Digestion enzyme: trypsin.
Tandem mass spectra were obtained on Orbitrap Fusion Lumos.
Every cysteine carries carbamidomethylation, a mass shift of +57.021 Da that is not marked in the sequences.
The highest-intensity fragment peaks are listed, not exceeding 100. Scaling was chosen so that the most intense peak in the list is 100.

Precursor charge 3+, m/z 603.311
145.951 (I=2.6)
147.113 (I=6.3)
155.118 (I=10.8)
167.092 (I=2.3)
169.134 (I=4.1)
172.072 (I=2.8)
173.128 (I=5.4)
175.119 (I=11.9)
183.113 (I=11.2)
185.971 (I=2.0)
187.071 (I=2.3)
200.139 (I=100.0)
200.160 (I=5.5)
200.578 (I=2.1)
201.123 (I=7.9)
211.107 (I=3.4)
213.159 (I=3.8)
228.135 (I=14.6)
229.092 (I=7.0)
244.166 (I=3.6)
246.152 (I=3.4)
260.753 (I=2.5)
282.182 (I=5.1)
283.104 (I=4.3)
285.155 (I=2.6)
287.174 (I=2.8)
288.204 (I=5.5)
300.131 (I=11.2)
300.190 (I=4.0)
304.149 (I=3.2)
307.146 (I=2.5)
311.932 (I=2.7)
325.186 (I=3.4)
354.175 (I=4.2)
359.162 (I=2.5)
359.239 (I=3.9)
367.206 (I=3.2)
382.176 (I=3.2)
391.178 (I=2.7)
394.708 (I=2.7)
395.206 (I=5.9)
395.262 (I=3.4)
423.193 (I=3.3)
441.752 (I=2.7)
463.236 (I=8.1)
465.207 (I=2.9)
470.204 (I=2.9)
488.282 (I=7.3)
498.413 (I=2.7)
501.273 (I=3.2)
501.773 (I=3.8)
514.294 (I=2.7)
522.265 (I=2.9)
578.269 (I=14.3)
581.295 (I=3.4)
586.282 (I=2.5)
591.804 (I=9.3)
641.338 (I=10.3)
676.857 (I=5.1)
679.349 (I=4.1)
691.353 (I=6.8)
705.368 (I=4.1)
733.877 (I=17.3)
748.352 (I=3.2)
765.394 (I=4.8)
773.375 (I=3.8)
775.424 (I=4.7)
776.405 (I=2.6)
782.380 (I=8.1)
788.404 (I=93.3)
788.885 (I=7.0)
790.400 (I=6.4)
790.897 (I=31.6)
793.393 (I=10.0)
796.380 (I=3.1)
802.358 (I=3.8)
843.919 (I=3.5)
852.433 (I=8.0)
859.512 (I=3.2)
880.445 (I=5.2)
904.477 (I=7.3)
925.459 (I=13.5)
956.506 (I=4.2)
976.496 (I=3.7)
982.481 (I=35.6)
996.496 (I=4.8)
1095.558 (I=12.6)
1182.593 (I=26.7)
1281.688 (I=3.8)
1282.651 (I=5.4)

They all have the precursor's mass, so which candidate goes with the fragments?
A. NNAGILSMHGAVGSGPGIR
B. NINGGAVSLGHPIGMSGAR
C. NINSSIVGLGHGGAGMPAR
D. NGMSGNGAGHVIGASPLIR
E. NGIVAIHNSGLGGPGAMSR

Best fit: B
b and y ions matched: 4 for A, 18 for B, 5 for C, 3 for D and 3 for E.

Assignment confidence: confident
Marked peaks: 172.072 -> int(NG); 173.128 -> int(SL-CO); 175.119 -> y(1); 183.113 -> int(SL-H2O); 200.139 -> a(2); 201.123 -> int(SL); 211.107 -> b(2)-NH3; 228.135 -> b(2); 229.092 -> int(NGG); 246.152 -> y(2); 282.182 -> int(VSL-H2O); 285.155 -> int(ING); 300.131 -> int(NGGA); 300.190 -> int(VSL); 382.176 -> b(4)-NH3; 394.708 -> y(8)(2+); 463.236 -> y(9)(2+); 578.269 -> y(6); 591.804 -> y(12)(2+); 641.338 -> y(13)(2+); 676.857 -> y(14)(2+); 691.353 -> y(7); 705.368 -> y(15)(2+); 733.877 -> y(16)(2+); 773.375 -> b(17)-NH3(2+); 782.380 -> y(17)-NH3(2+); 788.404 -> y(8); 790.897 -> y(17)(2+); 925.459 -> y(9); 982.481 -> y(10); 1095.558 -> y(11); 1182.593 -> y(12)